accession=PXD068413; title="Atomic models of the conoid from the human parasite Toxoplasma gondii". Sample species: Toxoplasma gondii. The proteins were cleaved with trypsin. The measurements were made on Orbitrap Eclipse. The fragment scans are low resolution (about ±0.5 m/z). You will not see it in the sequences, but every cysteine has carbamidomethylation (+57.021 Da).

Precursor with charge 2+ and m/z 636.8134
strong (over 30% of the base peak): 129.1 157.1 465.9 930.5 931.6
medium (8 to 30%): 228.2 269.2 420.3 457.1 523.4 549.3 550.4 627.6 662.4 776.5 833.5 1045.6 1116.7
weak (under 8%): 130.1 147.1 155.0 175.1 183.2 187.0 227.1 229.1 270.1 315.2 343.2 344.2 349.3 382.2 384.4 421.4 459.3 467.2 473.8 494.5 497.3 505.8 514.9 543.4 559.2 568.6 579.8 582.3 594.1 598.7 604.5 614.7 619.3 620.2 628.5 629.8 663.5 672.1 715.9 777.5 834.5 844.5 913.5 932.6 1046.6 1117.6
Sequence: GVADPGNLEASSR
Match confidence: 99%
Mods: none
Elemental formula: C51H85N17O21
Monoisotopic mass: 1271.6106 Da
Mass error: +1.3 ppm
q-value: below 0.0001
From protein: Uncharacterized protein (TGME49_253140, S8F7L6)
Species: Toxoplasma gondii
Observed mass: 1271.612 Da
Stretches of unproven order: G1-V2
Marked peaks: 175.1 -> y1 +R | 349.3 -> y3 +SS | 420.3 -> y4 +A | 549.3 -> y5 +E | 662.4 -> y6 +L | 776.5 -> y7 +N | 833.5 -> y8 +G | 930.5 -> y9 +P | 465.9 -> y9^2 | 1045.6 -> y10 +D | 523.4 -> y10^2 | 1116.7 -> y11 +A | 157.1 -> b2 +GV | 228.2 -> b3 +A | 343.2 -> b4 +D | 497.3 -> b6 +PG | 913.5 -> y9-NH3 | 129.1 -> a2 | 315.2 -> a4 | 627.6 -> parent-H2O^2 | 421.4 -> y4 M+1 | 550.4 -> y5 M+1 | 663.5 -> y6 M+1 | 777.5 -> y7 M+1 | 834.5 -> y8 M+1 | 931.6 -> y9 M+1 | 1046.6 -> y10 M+1 | 1117.6 -> y11 M+1